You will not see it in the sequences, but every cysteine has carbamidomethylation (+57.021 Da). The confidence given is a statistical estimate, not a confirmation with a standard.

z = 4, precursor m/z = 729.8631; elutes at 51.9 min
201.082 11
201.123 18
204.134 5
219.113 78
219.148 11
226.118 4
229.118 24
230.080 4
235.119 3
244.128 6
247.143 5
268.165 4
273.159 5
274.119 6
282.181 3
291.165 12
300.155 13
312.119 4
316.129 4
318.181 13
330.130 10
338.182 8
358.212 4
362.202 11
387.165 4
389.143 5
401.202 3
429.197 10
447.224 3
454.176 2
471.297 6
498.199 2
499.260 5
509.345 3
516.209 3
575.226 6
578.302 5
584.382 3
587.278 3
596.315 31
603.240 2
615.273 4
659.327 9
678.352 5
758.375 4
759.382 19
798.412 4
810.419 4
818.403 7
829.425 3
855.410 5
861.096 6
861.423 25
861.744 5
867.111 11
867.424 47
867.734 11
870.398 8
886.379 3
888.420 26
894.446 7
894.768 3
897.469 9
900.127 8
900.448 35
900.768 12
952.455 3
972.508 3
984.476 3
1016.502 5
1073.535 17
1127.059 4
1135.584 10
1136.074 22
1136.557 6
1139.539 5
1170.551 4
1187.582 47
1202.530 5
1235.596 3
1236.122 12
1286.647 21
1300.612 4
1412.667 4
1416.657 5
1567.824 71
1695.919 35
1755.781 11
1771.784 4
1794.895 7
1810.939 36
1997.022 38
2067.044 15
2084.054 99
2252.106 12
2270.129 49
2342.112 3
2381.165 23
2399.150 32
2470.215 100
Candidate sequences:
1. AFVEAEWSWDKPALVNGKEYPHASGK - 0.99
Mods: none
Precursor error: -0.3 ppm
Matched intensity: 71%
Source protein: Uncharacterized protein (SMACR_02671, A0A8S9A356)
Protein positions: 375-400
Measured neutral mass: 2915.423 Da
Stretches of unproven order: A1-F2, P12-L14, G17-K18, G25-K26
Annotated peaks: {"int VE-CO": 201.123, "y2+": 204.134, "b2+": 219.113, "int FV-CO": 219.148, "int VE": 229.118, "int PH": 235.119, "int DK": 244.128, "int FV": 247.143, "y3-H2O+": 273.159, "int WS": 274.119, "int PAL": 282.181, "y3+": 291.165, "int VEA": 300.155, "int EAE-H2O": 312.119, "int EW": 316.129, "b3+": 318.181, "int EAE": 330.130, "y4+": 362.202, "int AEW": 387.165, "int SWD": 389.143, "int VEAE": 429.197, "b4+": 447.224, "y5+": 499.260, "int EAEW": 516.209, "int WSWD": 575.226, "y6-H2O+": 578.302, "y6+": 596.315, "y7+": 759.382, "y8+": 888.420, "y17-NH3++": 897.469, "y10+": 1073.535, "y20-NH3++": 1127.059, "y11-NH3+": 1170.551, "y11+": 1187.582, "y22++": 1235.596, "y12+": 1286.647, "y15+": 1567.824, "y16+": 1695.919, "y17+": 1810.939, "y18+": 1997.022, "y19-NH3+": 2067.044, "y19+": 2084.054, "y20-H2O+": 2252.106, "y20+": 2270.129, "y21-H2O+": 2381.165, "y21+": 2399.150, "y22+": 2470.215}

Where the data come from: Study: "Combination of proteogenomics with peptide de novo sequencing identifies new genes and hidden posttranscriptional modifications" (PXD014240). The sample material stems from Sordaria macrospora. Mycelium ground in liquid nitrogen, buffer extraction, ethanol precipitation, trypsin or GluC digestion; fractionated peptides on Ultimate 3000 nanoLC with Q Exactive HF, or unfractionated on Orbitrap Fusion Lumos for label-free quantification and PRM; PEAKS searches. Sample conditions: strain: R19027 (wild type); genotype: wild type; genome: PRJNA391581; material: mycelium; time: 7 days; medium: BMM liquid medium; method: trypsin digestion, pH 8. Digestion of the proteins employed trypsin.